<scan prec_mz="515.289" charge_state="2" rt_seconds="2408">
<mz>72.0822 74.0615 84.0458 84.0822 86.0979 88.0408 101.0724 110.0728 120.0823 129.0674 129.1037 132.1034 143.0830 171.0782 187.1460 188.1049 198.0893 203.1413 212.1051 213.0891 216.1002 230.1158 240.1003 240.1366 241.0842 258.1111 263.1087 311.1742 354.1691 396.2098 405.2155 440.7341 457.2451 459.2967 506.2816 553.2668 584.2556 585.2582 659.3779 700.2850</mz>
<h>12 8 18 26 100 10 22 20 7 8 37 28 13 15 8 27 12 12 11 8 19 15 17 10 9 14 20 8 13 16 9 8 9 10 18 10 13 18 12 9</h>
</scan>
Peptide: QEIAEKQAL (0.99)
Modified residues: none
Elemental formula: C44H76N12O16
Share of listed intensity explained: 53%
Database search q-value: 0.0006
Order not fixed by the main ion series: Q1-E2, A4-E5, K6-Q7
Assignments:
132.1034: y1
203.1413: y2
459.2967: y4
659.3779: y6
258.1111: b2
240.1003: b2-H2O
241.0842: b2-NH3
354.1691: b3-NH3
553.2668: b5-H2O
405.2155: b7-H2O^2
440.7341: b8-H2O^2
101.0724: a1
230.1158: a2
506.2816: parent-H2O^2
457.2451: internal-AEKQ
84.0458: immonium E-H2O
84.0822: immonium K-NH3
86.0979: immonium L/I

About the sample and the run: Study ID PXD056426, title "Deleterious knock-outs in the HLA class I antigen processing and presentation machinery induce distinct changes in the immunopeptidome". Material from Homo sapiens was analysed. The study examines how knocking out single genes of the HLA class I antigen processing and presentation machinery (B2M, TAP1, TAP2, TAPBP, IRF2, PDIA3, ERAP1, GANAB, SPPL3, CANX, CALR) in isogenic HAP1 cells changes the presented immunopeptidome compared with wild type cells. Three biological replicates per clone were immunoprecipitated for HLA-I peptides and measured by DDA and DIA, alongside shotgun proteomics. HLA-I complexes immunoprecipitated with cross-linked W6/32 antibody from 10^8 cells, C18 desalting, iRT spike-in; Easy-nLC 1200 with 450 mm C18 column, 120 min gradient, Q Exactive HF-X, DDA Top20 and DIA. Conditions of this sample: strain: HAP1; material: cultured cells; extract: HLA class I immunopeptides (W6/32 immunoprecipitation). Proteolytic digestion was not part of the sample preparation. The method of fragmentation was HCD.